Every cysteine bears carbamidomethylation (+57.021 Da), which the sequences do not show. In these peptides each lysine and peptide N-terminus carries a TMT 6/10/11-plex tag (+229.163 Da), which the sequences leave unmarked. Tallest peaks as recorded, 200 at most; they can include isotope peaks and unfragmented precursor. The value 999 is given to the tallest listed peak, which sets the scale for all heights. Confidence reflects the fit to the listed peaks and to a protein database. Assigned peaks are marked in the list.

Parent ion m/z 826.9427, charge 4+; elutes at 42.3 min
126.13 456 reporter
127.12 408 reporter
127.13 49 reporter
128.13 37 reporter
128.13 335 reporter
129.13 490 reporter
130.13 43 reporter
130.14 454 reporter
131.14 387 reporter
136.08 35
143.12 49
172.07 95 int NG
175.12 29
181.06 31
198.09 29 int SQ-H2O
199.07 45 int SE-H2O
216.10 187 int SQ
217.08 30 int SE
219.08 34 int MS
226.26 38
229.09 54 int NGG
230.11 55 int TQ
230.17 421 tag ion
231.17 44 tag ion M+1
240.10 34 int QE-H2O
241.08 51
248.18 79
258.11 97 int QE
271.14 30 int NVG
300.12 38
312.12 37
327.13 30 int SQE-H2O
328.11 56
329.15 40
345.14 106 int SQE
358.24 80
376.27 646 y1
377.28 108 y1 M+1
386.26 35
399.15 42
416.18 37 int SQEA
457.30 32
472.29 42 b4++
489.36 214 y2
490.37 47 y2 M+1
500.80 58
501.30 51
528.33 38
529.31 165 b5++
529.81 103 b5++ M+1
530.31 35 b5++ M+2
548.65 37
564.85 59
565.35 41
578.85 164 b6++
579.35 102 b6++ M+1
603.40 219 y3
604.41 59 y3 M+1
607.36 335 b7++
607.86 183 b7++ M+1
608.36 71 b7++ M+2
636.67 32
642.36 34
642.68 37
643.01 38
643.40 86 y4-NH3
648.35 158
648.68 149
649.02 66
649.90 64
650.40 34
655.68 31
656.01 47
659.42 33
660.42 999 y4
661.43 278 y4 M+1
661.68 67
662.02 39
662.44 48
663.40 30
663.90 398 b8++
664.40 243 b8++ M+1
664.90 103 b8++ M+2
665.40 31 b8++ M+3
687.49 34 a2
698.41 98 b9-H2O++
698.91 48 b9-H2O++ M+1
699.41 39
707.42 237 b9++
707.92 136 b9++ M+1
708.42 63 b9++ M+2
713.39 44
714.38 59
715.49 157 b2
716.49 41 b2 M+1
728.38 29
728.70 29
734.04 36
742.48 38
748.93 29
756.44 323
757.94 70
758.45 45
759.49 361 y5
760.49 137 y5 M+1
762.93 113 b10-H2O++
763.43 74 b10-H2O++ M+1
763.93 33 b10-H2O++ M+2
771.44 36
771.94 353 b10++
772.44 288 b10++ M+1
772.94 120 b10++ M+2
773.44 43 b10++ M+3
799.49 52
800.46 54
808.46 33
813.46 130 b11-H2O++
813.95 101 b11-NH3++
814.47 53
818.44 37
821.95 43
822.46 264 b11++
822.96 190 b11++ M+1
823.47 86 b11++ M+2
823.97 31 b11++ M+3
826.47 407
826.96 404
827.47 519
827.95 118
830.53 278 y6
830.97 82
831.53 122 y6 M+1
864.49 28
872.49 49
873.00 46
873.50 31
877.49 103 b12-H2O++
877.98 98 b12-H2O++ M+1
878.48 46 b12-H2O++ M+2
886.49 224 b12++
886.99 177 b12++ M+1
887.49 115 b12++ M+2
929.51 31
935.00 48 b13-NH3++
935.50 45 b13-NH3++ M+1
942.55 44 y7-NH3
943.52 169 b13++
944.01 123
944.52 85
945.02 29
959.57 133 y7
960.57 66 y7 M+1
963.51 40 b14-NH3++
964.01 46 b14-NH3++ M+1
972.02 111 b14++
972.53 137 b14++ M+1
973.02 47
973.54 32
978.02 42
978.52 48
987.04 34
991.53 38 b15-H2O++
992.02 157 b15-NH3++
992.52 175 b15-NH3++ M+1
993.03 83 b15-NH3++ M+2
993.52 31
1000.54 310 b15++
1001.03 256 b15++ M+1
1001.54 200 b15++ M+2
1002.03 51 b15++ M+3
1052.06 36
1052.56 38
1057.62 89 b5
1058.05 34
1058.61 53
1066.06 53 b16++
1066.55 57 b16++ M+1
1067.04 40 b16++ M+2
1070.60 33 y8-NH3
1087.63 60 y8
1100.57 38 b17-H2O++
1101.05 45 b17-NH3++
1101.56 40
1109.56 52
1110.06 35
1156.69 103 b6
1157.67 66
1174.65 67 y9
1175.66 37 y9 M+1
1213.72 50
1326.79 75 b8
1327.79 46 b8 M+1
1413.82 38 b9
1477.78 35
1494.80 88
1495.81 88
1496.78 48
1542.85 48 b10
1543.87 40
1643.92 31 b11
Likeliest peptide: QKPMNVGLSETQNGGMSQEAVGNIK [99%]
Modifications: only the fixed ones; Mass error: -3.2 ppm; Intensity explained: 73%; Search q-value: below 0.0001; Taxon: Homo sapiens; Neutral mass: 3303.742 Da; Residues whose order the peaks leave open: Q1-K2, P3-M4

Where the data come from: Organism: Homo sapiens. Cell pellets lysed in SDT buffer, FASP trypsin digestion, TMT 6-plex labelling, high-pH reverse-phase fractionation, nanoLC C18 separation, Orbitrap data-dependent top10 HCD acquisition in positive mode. Conditions of this sample: strain: SaOS-2; material: osteosarcoma cells; tmt mix: MST4 overexpression and empty vector control, three replicates each. The digesting enzyme was trypsin. For these measurements the instrument was Orbitrap Fusion and fragmentation was done by HCD.